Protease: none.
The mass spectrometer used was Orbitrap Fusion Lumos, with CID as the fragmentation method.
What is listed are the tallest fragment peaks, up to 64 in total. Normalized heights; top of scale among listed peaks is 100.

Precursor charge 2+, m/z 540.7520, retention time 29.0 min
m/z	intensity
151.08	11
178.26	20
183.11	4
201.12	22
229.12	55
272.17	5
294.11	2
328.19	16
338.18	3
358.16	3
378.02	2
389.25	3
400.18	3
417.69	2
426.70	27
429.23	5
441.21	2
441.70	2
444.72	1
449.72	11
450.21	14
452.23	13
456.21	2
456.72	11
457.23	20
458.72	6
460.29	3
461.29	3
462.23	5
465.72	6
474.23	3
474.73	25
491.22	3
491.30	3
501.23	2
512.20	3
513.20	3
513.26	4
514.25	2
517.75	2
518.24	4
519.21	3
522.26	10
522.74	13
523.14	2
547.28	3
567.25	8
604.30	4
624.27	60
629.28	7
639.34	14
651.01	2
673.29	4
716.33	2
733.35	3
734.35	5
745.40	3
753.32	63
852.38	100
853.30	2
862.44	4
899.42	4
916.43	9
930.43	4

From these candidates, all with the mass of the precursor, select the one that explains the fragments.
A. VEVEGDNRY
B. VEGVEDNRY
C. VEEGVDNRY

Choice A, VEVEGDNRY. Matched b and y ions: 15 for A, 11 for B and 12 for C.

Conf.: very high
Annotated peaks:
mz,ion
338.18,y(2) +RY
452.23,y(3) +N
567.25,y(4) +D
624.27,y(5) +G
753.32,y(6) +E
852.38,y(7) +V
426.70,y(7)²⁺
491.22,y(8)²⁺ +E
229.12,b(2) +VE
328.19,b(3) +V
457.23,b(4) +E
514.25,b(5) +G
629.28,b(6) +D
899.42,b(8) +NR
450.21,b(8)²⁺
417.69,y(7)-H2O²⁺
441.21,b(8)-H2O²⁺
441.70,b(8)-NH3²⁺
201.12,a(2)
429.23,a(4)
358.16,internal EVE